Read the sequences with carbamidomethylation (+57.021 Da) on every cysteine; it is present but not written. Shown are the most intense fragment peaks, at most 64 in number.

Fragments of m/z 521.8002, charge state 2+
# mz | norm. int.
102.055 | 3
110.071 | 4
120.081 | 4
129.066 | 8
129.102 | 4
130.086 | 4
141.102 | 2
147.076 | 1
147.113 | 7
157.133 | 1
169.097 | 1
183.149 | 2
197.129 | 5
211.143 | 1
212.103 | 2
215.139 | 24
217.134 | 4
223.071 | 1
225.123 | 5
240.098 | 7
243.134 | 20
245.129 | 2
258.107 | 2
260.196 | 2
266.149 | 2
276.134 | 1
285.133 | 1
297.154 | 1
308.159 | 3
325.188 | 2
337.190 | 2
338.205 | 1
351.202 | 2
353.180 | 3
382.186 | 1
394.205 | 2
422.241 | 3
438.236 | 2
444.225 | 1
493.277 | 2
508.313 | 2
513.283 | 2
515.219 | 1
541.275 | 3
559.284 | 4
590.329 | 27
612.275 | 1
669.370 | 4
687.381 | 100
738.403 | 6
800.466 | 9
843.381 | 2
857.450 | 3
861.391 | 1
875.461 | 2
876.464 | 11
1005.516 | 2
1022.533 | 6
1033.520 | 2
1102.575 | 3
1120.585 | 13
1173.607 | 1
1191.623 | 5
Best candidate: ELLPPAAGFK (99%)
Molecular formula: C50H79N11O13
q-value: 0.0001
Measured neutral mass: 1041.586 Da
Identified fragments: 102.055 is a_1, 120.081 is immonium F, 129.066 is int(AG), 129.102 is y_1-H2O, 130.086 is y_1-NH3, 141.102 is int(PA-CO), 147.113 is y_1, 169.097 is int(PA), 183.149 is int(LP-CO), 211.143 is int(LP), 215.139 is a_2, 225.123 is b_2-H2O, 243.134 is b_2, 266.149 is int(PPA), 276.134 is int(AGF), 297.154 is int(PAAG), 338.205 is b_3-H2O, 351.202 is y_3, 394.205 is int(PPAAG), 422.241 is y_4, 444.225 is int(PAAGF), 493.277 is y_5, 513.283 is parent-NH3++, 541.275 is int(PPAAGF), 590.329 is y_6, 687.381 is y_7, 800.466 is y_8

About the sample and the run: Digestion of the proteins employed trypsin. MS used: Orbitrap Fusion Lumos.